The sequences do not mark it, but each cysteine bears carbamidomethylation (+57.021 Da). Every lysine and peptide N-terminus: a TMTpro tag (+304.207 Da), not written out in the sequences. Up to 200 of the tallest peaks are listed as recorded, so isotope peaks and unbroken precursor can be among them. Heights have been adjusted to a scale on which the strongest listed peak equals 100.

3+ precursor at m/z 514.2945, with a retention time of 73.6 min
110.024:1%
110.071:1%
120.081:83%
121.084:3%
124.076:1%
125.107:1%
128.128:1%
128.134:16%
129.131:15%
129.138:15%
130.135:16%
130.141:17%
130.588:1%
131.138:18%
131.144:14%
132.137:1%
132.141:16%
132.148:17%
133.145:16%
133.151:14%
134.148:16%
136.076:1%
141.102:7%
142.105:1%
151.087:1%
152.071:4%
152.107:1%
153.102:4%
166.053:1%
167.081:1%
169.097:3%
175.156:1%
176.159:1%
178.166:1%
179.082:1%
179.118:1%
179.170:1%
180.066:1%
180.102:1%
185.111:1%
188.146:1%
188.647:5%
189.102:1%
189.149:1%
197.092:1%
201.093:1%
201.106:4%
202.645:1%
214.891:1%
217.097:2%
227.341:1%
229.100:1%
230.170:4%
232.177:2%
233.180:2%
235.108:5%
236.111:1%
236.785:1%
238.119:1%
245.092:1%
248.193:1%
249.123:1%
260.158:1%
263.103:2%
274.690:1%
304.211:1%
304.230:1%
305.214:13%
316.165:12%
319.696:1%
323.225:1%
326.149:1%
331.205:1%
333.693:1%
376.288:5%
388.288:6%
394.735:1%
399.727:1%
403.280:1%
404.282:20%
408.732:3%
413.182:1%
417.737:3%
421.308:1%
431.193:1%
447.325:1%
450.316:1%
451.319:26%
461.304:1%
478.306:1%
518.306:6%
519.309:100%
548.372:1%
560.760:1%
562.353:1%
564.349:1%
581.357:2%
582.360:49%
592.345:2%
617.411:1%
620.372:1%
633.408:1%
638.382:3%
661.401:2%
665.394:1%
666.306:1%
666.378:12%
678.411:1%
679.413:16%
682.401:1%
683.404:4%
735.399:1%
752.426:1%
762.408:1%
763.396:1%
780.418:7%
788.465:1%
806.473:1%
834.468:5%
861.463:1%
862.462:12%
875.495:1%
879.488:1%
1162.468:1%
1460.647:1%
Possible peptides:
1. VDFN[Ammonia-loss]VPMK, possible
Precursor neutral mass: 1539.862 Da
Peak labels: 519.309 b2, 120.081 F immonium, 582.360 y2, 451.319 y1, 404.282 b1, 131.138 reporter, 132.148 reporter, 130.141 reporter, 679.413 y3, 133.145 reporter, 132.141 reporter, 130.135 reporter, 128.134 reporter, 134.148 reporter, 129.138 reporter, 129.131 reporter, 131.144 reporter, 133.151 reporter, 305.214 intact tag, 666.378 b3, 862.462 b5, 235.108 int DF-CO, 376.288 a1, 834.468 a5, 201.106 int PM-CO, 121.084 F immonium 13C, 169.097 int N[Ammonia-loss]V-CO, 638.382 a3, 263.103 int DF, 661.401 y3-H2O, 217.097 int FN[Ammonia-loss]-CO, 245.092 int FN[Ammonia-loss], 229.100 int PM, 564.349 y2-H2O, 735.399 a4, 763.396 b4, 132.137 reporter, 128.128 reporter, 236.111 int DF-CO 13C, 197.092 int N[Ammonia-loss]V, 875.495 y5

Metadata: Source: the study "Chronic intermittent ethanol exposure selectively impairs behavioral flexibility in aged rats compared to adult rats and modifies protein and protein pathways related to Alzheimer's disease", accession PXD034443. The sample was sourced from Rattus norvegicus. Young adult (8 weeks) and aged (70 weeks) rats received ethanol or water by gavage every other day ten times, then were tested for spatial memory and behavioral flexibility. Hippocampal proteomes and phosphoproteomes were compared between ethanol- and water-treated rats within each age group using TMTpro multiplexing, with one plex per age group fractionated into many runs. Digestion enzyme: trypsin. Acquisition was done on Q Exactive HF.